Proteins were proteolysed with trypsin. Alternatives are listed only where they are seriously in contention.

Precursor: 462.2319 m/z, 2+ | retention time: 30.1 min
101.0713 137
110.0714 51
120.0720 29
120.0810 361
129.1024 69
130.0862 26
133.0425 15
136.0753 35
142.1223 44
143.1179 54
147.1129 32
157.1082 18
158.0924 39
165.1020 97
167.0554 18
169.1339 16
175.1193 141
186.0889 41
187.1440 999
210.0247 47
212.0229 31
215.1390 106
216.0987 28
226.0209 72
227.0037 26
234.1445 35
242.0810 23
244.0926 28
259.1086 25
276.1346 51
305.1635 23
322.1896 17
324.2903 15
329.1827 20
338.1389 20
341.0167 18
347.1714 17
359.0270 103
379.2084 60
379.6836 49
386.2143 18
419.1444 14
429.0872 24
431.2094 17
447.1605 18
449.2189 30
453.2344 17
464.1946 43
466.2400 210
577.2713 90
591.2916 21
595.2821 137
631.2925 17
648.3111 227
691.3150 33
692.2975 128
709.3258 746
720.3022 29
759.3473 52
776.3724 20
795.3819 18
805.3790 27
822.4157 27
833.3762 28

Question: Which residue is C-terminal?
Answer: It is arginine (R).

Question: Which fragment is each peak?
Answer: 175.1193 y1, 322.1896 y2, 379.2084 y3, 466.2400 y4, 595.2821 y5, 709.3258 y6, 822.4157 y7, 215.1390 b2, 329.1827 b3, 157.1082 y1-H2O, 158.0924 y1-NH3, 305.1635 y2-NH3, 449.2189 y4-NH3, 577.2713 y5-H2O, 691.3150 y6-H2O, 692.2975 y6-NH3, 805.3790 y7-NH3, 187.1440 a2, 216.0987 NE-CO internal, 244.0926 NE internal, 120.0810 imm. F

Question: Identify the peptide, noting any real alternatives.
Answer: TLNESGFR (0.99)